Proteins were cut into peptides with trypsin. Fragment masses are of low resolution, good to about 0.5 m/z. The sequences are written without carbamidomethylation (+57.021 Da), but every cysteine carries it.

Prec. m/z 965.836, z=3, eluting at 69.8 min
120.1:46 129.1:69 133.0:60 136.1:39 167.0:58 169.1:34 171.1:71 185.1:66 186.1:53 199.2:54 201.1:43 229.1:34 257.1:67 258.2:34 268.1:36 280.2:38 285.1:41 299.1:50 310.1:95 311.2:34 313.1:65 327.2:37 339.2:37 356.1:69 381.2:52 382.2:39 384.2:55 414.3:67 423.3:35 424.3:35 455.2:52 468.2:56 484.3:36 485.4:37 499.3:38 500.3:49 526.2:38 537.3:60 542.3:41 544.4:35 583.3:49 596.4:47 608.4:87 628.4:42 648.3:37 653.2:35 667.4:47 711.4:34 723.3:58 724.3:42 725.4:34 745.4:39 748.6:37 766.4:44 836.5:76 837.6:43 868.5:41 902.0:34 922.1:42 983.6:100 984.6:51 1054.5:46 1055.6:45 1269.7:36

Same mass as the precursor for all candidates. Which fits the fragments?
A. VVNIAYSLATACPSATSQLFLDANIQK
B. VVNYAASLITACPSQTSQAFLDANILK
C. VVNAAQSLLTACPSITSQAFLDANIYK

Answer: C

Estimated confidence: 99%
Identified fragments:
983.6,y8
310.1,y2
608.4,y5
836.5,y7
171.1,a2
129.1,y1-H2O
313.1,b3
537.3,y4
723.3,y6
384.2,b4
199.2,b2
455.2,b5
984.6,y8 isotope
583.3,b6
1054.5,y9
120.1,imm. F
837.6,y7 isotope
136.1,imm. Y
1269.7,y11
423.3,y3